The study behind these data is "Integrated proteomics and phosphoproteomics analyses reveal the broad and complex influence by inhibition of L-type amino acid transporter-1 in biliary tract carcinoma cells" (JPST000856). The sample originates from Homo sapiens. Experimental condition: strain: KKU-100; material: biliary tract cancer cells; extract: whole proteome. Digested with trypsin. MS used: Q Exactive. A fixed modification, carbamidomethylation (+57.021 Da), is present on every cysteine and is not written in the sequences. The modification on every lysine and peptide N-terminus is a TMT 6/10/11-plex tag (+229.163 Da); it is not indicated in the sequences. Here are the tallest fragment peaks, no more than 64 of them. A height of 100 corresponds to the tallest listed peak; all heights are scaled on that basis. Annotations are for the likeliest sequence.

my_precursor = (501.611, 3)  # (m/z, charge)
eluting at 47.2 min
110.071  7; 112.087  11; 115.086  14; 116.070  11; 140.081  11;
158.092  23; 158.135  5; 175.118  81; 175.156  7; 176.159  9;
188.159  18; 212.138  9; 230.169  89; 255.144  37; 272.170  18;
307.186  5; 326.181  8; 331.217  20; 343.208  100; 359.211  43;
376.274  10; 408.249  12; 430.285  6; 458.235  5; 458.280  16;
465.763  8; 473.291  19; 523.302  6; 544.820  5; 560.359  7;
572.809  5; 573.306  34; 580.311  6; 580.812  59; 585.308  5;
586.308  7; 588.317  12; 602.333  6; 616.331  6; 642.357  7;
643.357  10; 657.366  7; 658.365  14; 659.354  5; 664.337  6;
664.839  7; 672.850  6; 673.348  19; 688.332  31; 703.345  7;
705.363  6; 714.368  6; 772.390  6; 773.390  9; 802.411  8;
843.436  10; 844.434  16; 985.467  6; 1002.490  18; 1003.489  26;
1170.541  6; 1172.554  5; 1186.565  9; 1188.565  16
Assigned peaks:
m/z 343.21: y3
m/z 230.17: whole tag
m/z 175.12: y1
m/z 580.81: b6 2+
m/z 359.21: b1
m/z 255.14: y2-NH3
m/z 573.31: b3
m/z 688.33: b4
m/z 158.09: y1-NH3
m/z 331.22: a1
m/z 473.29: int. DK
m/z 272.17: y2
m/z 458.28: b2
m/z 588.32: int. DDK
m/z 408.25: y5 2+
m/z 112.09: immonium R-NH3
m/z 326.18: y3-NH3
m/z 465.76: y6 2+
m/z 703.35: int. DDKD
m/z 523.30: b5 2+
m/z 430.29: a2
m/z 616.33: b7 2+
m/z 572.81: y8 2+
m/z 458.24: y4
m/z 659.35: int. DKDA
Top hit: EVDDKDAPR
Match confidence: 0.99
Mods: only the fixed ones
Monoisotopic mass: 1501.8142 Da
Cleavages seen: 8 of 8
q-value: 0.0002
Measured neutral mass: 1501.811 Da